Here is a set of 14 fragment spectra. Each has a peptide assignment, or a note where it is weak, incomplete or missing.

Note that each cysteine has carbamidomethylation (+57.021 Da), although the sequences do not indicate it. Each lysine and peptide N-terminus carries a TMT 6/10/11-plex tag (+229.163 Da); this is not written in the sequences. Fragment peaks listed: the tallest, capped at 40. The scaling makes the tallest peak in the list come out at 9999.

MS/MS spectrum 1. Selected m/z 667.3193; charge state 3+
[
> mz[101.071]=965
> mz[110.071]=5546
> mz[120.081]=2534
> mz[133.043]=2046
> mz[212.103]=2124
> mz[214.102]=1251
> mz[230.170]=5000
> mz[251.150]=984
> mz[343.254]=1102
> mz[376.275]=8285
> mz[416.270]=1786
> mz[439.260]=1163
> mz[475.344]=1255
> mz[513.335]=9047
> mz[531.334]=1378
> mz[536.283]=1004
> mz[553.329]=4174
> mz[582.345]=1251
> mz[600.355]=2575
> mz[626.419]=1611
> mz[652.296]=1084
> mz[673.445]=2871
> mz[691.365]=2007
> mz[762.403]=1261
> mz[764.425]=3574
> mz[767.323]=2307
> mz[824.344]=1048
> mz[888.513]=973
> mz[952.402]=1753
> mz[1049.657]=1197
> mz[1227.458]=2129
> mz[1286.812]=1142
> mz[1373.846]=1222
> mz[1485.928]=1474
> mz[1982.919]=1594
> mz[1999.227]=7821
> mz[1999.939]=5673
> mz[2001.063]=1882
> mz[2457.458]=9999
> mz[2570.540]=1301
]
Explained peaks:
376.275 y1 +K
513.335 y2 +H
626.419 y3 +L
888.513 y5 +DF
652.296 b3 +DFC
767.323 b4 +D
824.344 b5 +G
952.402 b6 +Q
1227.458 b8 +CD
1999.939 precursor
101.071 imm Q
110.071 imm H
120.081 imm F
133.043 imm C(cam)
230.170 whole tag
Peptide matches:
#1 DFCDGQCDFLHK	firm, 99%
Mass error: +1.4 ppm; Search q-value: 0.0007; Protein match: Zinc finger protein castor homolog 1 (CASZ1, Q86V15); Stretches of unproven order: D1-C3

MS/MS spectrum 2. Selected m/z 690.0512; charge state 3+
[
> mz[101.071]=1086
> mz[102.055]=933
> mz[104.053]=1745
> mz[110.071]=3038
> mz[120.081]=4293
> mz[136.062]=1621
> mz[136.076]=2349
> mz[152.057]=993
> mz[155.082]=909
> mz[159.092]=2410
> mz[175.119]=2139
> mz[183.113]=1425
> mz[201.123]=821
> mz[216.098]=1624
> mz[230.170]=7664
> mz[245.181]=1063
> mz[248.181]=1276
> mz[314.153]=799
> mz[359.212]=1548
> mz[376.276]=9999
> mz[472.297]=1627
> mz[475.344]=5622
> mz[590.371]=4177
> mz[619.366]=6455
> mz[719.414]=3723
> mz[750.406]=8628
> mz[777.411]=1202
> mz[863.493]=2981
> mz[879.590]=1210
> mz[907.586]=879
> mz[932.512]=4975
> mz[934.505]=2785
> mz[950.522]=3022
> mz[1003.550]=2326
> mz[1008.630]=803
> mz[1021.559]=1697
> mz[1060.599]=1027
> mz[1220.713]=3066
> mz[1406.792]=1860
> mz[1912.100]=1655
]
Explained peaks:
376.276 y1 +K
475.344 y2 +V
590.371 y3 +D
719.414 y4 +E
934.505 y6 +SQ
359.212 b1 +E
472.297 b2 +I
619.366 b3 +F
750.406 b4 +M
863.493 b5 +L
950.522 b6 +S
1021.559 b7 +A
932.512 b6-H2O
1003.550 b7-H2O
183.113 internal LS-H2O
201.123 internal LS
216.098 internal SQ
101.071 imm Q
102.055 imm E
104.053 imm M
120.081 imm F
230.170 whole tag
Peptide matches:
#1 EIFMLSALSQEDVK	firm, 99%
Mass error: -0.5 ppm; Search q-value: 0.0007; Protein match: GTPase Era, mitochondrial (ERAL1, O75616); Stretches of unproven order: S9-Q10

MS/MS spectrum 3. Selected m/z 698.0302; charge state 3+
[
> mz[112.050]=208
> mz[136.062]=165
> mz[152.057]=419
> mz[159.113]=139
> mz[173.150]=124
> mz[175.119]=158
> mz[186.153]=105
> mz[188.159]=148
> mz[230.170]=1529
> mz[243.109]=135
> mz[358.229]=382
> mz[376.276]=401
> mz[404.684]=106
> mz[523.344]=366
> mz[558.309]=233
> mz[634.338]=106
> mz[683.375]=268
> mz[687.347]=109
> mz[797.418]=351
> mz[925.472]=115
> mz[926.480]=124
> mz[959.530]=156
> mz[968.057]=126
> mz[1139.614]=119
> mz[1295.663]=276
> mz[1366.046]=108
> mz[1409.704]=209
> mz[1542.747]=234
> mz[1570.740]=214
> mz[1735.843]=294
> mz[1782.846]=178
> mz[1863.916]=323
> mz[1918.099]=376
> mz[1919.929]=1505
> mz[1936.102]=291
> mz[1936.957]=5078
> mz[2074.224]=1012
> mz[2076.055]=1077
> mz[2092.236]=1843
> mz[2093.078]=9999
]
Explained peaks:
376.276 y1 +K
523.344 y2 +F
683.375 y3 +C
797.418 y4 +N
925.472 y5 +Q
358.229 b1 +Q
558.309 b3 +AE
1295.663 b9
1409.704 b10 +N
230.170 whole tag
926.480 y5 isotope
Peptide matches:
#1 QAERPNNQQNCFK	good, 90%
Mass error: +0.1 ppm; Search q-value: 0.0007; Protein match: Thrombospondin type-1 domain-containing protein 7A (THSD7A, Q9UPZ6); Stretches of unproven order: A2-E3, R4-Q8

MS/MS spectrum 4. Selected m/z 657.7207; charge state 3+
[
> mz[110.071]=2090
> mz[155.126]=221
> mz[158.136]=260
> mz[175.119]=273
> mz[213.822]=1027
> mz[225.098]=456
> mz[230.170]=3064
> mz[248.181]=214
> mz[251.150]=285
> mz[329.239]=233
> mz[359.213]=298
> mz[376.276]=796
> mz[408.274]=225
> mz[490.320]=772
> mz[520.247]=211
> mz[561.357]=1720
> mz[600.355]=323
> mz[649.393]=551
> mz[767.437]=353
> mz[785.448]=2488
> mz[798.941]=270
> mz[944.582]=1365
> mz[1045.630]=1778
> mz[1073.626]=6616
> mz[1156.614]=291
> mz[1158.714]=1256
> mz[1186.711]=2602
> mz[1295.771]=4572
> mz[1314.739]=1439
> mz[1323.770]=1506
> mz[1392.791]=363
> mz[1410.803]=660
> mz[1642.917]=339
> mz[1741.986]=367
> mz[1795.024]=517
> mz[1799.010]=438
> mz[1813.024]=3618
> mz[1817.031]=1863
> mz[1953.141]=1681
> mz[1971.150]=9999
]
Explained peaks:
376.276 y1 +K
490.320 y2 +N
561.357 y3 +A
785.448 y5 +HS
1156.614 y8 +EEI
1642.917 y10 +KE
329.239 b1 +V
408.274 b3++ +KE
944.582 b4 +E
1073.626 b5 +E
1186.711 b6 +I
1323.770 b7 +H
1410.803 b8 +S
767.437 y5-H2O
1392.791 b8-H2O
1045.630 a5
1158.714 a6
1295.771 a7
1971.150 precursor
110.071 imm H
230.170 whole tag
Peptide matches:
#1 VKEEEIHSANK	firm, 99%
Mass error: -0.1 ppm; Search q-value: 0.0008; Protein match: Rho guanine nucleotide exchange factor 10-like protein (ARHGEF10L, Q9HCE6); Stretches of unproven order: K2-E3

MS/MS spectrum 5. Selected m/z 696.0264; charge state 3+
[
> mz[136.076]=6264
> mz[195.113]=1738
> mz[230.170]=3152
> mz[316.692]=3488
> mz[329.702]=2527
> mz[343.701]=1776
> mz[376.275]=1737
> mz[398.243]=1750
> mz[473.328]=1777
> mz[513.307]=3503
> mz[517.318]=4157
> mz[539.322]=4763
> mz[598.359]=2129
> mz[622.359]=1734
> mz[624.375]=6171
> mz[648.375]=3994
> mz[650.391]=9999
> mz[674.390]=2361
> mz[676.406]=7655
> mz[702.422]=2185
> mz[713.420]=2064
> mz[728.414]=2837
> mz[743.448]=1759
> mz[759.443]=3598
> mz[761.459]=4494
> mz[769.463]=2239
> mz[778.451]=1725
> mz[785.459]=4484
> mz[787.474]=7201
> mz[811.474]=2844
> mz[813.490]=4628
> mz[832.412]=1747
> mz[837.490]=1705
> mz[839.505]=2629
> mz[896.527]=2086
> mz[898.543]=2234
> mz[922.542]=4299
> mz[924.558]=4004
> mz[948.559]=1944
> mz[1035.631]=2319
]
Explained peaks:
832.412 y6
517.318 b3 +SSI
728.414 b5 +PN
136.076 imm Y
230.170 whole tag
Peptide matches:
#1 SSIPNYTYVMEHLFR	tentative, 60%
#2 something else	tentative, 40%

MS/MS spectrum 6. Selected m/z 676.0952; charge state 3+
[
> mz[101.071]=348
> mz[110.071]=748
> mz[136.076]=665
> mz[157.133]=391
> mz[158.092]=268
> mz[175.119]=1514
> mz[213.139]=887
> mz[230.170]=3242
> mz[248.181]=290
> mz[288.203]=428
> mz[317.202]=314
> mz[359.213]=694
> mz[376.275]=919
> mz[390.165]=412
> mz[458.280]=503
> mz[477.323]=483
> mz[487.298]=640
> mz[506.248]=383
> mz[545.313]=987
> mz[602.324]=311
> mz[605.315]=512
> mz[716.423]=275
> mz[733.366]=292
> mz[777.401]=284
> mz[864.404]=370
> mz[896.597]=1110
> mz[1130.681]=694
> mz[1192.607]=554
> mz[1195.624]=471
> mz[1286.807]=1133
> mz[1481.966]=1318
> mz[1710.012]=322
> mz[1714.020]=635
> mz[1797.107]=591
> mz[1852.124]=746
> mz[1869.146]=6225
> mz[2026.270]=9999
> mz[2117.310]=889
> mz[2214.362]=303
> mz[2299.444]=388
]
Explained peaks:
376.275 y1 +K
896.597 y3 +KY
1481.966 y6 +LKD
317.202 b1 +S
545.313 b3 +ID
1130.681 b6 +LKD
2026.270 precursor
136.076 imm Y
230.170 whole tag
Peptide matches:
#1 SIDLKDKYK	good, 90%
Mass error: -0.4 ppm; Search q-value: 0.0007; Protein match: 60 kDa heat shock protein, mitochondrial (HSPD1, P10809); Stretches of unproven order: I2-D3, L4-D6, K7-Y8

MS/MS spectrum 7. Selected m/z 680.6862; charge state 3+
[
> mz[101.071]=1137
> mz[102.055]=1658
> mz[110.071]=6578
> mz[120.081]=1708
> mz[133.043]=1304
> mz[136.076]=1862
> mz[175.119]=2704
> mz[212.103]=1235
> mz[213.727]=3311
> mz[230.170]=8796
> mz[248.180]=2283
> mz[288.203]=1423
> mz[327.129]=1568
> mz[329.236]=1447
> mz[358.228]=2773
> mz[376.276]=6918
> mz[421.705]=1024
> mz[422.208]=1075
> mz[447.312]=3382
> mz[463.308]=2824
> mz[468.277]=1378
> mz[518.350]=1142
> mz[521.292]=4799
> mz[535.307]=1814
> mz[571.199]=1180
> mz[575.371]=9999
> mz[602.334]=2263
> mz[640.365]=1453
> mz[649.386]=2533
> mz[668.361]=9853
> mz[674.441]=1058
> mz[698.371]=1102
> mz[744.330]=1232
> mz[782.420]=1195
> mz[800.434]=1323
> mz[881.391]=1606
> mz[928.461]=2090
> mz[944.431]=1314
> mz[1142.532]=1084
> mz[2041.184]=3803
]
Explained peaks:
376.276 y1 +K
447.312 y2 +A
518.350 y3 +A
575.371 y4 +G
674.441 y5 +V
358.228 b1 +Q
521.292 b2 +Y
668.361 b3 +F
640.365 a3
212.103 internal PN
327.129 internal PND
571.199 internal PNDED
101.071 imm Q
102.055 imm E
120.081 imm F
136.076 imm Y
230.170 whole tag
Peptide matches:
#1 QYFPNDEDQVGAAK	firm, 99%
Mass error: +0.1 ppm; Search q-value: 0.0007; Protein match: Prolyl 4-hydroxylase subunit alpha-1 (P4HA1, P13674); Stretches of unproven order: P4-Q9

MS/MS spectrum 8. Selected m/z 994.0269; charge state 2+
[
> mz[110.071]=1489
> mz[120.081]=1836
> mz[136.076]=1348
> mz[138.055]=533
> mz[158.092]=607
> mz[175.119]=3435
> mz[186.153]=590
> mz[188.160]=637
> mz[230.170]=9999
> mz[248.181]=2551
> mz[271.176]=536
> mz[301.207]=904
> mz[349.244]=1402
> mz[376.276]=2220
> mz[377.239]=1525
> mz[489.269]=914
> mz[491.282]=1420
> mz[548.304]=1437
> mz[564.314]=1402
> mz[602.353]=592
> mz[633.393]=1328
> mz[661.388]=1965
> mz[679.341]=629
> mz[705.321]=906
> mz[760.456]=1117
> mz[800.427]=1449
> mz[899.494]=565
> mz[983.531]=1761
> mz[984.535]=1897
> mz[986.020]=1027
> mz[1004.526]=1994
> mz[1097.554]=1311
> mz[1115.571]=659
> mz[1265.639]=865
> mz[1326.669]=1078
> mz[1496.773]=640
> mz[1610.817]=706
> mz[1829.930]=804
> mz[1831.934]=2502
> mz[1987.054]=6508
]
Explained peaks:
175.119 y1 +R
983.531 y8
1326.669 y11 +VED
1496.773 y13 +GI
1610.817 y14 +N
377.239 b1 +F
491.282 b2 +N
548.304 b3 +G
661.388 b4 +I
760.456 b5 +V
1004.526 b7 +ED
1265.639 b9 +FN
158.092 y1-NH3
271.176 y2-NH3
349.244 a1
633.393 a4
1987.054 precursor
120.081 imm F
136.076 imm Y
230.170 whole tag
984.535 y8 isotope
Peptide matches:
#1 FNGIVEDFNYGTLLR	firm, 99%
Mass error: -1.1 ppm; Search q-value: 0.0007; Protein match: Protein PBDC1 (PBDC1, Q9BVG4); Stretches of unproven order: E6-D7, F8-N9, Y10-L14

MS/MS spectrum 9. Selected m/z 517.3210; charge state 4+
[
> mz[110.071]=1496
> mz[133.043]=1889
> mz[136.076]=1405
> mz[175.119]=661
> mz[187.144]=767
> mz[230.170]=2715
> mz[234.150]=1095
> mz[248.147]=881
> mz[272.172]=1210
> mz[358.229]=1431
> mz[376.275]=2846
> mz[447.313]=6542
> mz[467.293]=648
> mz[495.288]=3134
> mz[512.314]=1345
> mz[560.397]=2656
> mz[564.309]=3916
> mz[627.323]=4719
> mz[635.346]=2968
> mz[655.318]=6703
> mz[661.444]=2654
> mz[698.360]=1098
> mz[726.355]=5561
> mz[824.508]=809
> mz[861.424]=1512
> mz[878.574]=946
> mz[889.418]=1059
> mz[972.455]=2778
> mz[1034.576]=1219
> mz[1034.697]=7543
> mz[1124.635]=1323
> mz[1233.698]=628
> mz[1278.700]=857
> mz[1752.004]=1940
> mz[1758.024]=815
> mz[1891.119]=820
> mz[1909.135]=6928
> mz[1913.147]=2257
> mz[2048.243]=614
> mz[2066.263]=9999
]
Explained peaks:
376.275 y1 +K
1034.697 y5
2066.263 precursor
230.170 whole tag
Peptide matches:
#1 DKNTDTLSKK	tentative, 60%
#2 something else	tentative, 40%

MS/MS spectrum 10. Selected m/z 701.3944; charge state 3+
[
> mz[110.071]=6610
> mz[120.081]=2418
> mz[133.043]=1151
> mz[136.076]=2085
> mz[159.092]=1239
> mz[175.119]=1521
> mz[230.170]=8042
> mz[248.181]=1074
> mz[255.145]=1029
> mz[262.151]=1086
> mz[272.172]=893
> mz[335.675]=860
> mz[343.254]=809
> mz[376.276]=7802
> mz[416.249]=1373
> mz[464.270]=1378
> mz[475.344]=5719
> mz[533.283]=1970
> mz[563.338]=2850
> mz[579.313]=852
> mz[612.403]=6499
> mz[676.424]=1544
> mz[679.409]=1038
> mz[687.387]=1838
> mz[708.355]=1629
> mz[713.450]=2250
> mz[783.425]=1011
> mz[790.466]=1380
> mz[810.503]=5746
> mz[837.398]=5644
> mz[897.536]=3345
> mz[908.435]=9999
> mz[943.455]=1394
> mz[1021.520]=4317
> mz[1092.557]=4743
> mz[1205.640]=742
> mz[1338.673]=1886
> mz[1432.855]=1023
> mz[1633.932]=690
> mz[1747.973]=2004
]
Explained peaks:
376.276 y1 +K
475.344 y2 +V
612.403 y3 +H
713.450 y4 +T
810.503 y5 +P
897.536 y6 +S
416.249 b1 +W
579.313 b2 +Y
708.355 b3 +E
837.398 b4 +E
908.435 b5 +A
1021.520 b6 +L
1092.557 b7 +A
1205.640 b8 +I
110.071 imm H
136.076 imm Y
159.092 imm W
230.170 whole tag
Peptide matches:
#1 WYEEALAISPTHVK	firm, 99%
Mass error: -0.0 ppm; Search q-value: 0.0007; Protein match: Tetratricopeptide repeat protein 7B (TTC7B, Q86TV6); Stretches of unproven order: none

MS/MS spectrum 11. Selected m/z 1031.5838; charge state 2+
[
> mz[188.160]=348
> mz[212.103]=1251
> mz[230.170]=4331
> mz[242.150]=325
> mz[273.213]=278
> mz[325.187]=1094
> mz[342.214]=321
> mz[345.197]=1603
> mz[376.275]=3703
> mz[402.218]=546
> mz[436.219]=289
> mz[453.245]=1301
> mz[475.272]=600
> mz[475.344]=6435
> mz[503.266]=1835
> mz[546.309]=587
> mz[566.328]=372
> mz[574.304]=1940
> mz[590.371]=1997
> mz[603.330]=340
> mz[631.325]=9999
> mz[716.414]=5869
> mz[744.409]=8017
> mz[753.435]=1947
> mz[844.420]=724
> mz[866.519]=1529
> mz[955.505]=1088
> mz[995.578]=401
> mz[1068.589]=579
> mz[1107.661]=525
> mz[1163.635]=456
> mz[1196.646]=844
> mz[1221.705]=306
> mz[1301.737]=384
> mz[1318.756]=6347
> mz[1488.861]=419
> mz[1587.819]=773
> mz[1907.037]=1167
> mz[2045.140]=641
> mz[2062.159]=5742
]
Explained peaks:
376.275 y1 +K
475.344 y2 +V
590.371 y3 +D
753.435 y4 +Y
866.519 y5 +L
1107.661 y7 +LQ
1221.705 y8 +N
1318.756 y9 +P
1488.861 y11 +GI
345.197 b1 +D
402.218 b2 +G
503.266 b3 +T
574.304 b4 +A
631.325 b5 +G
744.409 b6 +I
955.505 b8 +PN
1068.589 b9 +L
1196.646 b10 +Q
1587.819 b13 +LYD
1301.737 y9-NH3
475.272 a3
546.309 a4
603.330 a5
716.414 a6
2062.159 precursor
212.103 internal PN
242.150 internal LQ
325.187 internal IPN
453.245 internal PNLQ
566.328 internal PNLQL
230.170 whole tag
Peptide matches:
#1 DGTAGIPNLQLYDVK	firm, 99%
Mass error: +0.9 ppm; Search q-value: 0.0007; Protein match: Eukaryotic translation initiation factor 2A (EIF2A, Q9BY44); Stretches of unproven order: none

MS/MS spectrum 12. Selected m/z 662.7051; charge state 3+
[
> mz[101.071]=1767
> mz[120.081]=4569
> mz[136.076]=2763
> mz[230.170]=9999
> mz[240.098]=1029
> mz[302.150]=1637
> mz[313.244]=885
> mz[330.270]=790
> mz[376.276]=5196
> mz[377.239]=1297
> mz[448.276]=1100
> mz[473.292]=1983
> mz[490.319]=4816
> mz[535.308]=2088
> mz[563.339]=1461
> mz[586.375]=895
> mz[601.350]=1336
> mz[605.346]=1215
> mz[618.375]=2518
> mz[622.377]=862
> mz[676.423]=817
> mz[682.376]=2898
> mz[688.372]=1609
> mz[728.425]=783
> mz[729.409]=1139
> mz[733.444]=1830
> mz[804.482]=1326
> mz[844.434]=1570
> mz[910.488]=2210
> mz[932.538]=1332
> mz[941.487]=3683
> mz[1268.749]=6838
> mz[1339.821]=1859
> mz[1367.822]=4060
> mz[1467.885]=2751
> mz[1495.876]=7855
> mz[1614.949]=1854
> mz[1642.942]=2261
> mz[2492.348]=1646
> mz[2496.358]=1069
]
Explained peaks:
844.434 y8
941.487 y9 +P
563.339 b3 +VSF
676.423 b4 +L
733.444 b5 +G
804.482 b6 +A
932.538 b7 +Q
101.071 imm Q
120.081 imm F
230.170 whole tag
Peptide matches:
#1 VSFLGAQLPPEVAAMAR	good, 90%
Mass error: -1.8 ppm; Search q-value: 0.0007; Protein match: COMM domain-containing protein 5 (COMMD5, Q9GZQ3); Stretches of unproven order: V1-F3, P10-R17

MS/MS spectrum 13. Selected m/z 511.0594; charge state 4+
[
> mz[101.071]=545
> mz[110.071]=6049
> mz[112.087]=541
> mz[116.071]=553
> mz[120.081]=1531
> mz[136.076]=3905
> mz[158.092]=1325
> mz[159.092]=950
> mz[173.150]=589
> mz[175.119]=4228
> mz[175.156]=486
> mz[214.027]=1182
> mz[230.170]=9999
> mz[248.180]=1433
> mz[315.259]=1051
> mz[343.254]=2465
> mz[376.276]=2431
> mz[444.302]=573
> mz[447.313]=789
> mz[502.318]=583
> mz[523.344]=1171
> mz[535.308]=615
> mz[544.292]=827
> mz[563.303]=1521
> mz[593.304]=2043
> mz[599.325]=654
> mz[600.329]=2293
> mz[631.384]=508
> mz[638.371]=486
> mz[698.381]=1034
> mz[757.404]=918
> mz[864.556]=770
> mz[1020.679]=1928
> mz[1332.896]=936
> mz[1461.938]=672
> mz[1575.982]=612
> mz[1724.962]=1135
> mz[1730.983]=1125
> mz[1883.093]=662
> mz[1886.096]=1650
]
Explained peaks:
175.119 y1 +R
1332.896 b5
1461.938 b6 +E
1575.982 b7 +N
158.092 y1-NH3
101.071 imm Q
112.087 imm R-NH3
120.081 imm F
136.076 imm Y
230.170 whole tag
Peptide matches:
#1 KIQKFENQYR	good, 90%
Mass error: -0.2 ppm; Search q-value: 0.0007; Protein match: Interferon-induced GTP-binding protein Mx1 (MX1, P20591); Stretches of unproven order: K1-F5, Q8-Y9

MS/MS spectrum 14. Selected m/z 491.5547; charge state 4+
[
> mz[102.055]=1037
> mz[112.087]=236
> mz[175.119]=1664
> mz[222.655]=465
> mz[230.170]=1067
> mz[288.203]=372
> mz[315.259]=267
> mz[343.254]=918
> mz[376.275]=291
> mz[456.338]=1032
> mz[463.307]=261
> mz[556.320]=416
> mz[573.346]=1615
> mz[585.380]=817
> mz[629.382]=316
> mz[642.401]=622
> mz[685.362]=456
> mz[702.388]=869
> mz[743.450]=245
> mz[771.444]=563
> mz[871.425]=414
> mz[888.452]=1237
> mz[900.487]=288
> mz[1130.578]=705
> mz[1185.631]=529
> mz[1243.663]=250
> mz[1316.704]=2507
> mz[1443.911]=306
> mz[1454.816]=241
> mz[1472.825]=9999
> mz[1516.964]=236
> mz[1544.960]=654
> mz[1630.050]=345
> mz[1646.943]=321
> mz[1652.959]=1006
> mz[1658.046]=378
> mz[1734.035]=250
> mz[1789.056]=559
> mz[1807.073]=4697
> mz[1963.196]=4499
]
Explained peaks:
175.119 y1 +R
1443.911 b6
1544.960 b7 +T
1658.046 b8 +L
1516.964 a7
1630.050 a8
1963.196 precursor
102.055 imm E
112.087 imm R-NH3
230.170 whole tag
Peptide matches:
#1 KQLEKETLMR	good, 90%
Mass error: -0.4 ppm; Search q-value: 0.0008; Protein match: Lamin-B2 (LMNB2, Q03252); Stretches of unproven order: K1-E6

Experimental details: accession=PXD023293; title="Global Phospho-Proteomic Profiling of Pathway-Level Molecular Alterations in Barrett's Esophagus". In terms of species, the sample is from Homo sapiens. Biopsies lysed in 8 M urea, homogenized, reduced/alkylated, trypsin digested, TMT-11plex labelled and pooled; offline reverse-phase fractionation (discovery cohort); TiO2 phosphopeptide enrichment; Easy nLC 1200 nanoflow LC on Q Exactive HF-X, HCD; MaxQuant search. Protein digestion was performed with trypsin. Measured on Q Exactive HF-X. Where isotope peaks gave a fragment's charge, it was converted to its singly charged m/z.